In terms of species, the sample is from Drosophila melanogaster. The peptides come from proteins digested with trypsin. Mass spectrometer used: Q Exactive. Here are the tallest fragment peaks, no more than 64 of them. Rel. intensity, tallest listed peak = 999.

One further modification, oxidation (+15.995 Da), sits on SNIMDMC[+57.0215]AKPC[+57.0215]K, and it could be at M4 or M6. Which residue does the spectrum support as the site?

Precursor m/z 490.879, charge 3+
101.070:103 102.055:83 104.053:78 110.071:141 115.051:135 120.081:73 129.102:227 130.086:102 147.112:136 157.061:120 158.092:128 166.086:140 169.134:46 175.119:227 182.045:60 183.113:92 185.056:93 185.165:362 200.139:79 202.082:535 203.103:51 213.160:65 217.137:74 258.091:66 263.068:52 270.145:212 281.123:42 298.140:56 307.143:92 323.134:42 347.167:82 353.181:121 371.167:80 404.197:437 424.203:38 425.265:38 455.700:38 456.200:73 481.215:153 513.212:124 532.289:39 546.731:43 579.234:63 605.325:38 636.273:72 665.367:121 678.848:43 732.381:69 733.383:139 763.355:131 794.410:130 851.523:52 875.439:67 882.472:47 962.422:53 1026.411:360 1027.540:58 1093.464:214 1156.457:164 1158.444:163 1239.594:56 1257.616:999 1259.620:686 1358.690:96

Answer: M6 (SNIMDM[+15.9949]C[+57.0215]AKPC[+57.0215]K). y7++ at 455.700 and y8++ at 513.212 can be explained by M6 but not by M4.

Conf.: 99%
Fragment matches:
* 147.112 = y1
* 307.143 = y2
* 404.197 = y3
* 532.289 = y4
* 763.355 = y6
* 455.700 = y7++
* 513.212 = y8++
* 1156.457 = y9
* 202.082 = b2
* 129.102 = y1-H2O
* 130.086 = y1-NH3
* 481.215 = y8-CH4SO++
* 185.056 = b2-NH3
* 298.140 = b3-NH3
* 104.053 = imm M